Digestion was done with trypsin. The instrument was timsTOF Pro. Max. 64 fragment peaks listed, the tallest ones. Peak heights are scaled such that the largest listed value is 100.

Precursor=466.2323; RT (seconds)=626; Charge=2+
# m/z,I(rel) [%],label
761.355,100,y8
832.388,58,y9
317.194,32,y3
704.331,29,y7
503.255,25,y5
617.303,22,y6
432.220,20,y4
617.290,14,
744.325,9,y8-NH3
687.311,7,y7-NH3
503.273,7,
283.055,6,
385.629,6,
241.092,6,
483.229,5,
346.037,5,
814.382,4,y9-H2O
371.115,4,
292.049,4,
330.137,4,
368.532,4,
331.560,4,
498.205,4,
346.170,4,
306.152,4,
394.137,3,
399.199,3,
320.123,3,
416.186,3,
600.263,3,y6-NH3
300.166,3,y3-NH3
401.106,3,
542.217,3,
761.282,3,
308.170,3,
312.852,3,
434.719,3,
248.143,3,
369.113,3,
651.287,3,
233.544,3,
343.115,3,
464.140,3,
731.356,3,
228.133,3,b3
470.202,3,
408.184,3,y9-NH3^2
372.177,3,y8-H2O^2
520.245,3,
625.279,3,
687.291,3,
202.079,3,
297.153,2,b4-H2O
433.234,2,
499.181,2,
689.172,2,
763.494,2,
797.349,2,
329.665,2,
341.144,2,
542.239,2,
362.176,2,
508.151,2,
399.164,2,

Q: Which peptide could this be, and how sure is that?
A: {"VAGSNADAAR": 0.99}

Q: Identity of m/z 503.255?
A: m/z 503.255 represents y5, namely the last 5 residues (ADAAR), charge 1+.